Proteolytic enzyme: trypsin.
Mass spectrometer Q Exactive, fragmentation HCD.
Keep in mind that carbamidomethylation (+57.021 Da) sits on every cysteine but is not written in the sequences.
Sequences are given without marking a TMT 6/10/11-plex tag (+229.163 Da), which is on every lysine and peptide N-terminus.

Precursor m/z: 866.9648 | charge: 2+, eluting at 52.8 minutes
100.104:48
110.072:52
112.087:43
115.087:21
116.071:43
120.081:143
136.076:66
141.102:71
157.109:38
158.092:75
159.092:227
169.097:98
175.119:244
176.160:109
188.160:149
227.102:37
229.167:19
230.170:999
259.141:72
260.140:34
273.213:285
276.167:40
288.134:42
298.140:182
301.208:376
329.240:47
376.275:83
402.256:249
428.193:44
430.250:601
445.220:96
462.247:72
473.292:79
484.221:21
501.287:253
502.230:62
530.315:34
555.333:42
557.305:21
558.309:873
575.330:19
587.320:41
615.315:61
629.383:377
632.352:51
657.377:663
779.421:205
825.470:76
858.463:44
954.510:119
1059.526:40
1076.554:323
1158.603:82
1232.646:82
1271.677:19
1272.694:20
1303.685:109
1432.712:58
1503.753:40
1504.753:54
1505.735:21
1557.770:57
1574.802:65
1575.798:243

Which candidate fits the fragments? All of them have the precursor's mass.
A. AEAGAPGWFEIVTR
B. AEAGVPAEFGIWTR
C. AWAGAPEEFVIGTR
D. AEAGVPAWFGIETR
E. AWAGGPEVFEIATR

B fits best. Match counts for b and y ions: 9 for A, 19 for B, 4 for C, 13 for D and 4 for E.

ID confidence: 99%
Matched peaks:
112.09  imm. R-NH3
120.08  imm. F
141.10  internal PA-CO
157.11  y1-H2O
158.09  y1-NH3
159.09  imm. W
169.10  internal PA
175.12  y1
230.17  tag ion
259.14  y2-NH3
260.14  internal WT-CO
273.21  a1
276.17  y2
288.13  internal WT
298.14  internal PAE
301.21  b1
402.26  a2
430.25  b2
445.22  y3-NH3
462.25  y3
473.29  a3
501.29  b3
502.23  internal PAEFG
530.32  a4
558.31  b4
575.33  y4
615.32  internal PAEFGI
629.38  a5
632.35  y5
657.38  b5
779.42  y6
825.47  b7
954.51  b8
1059.53  y9-NH3
1076.55  y9
1158.60  b10
1232.65  y11
1271.68  b11
1303.69  y12
1432.71  y13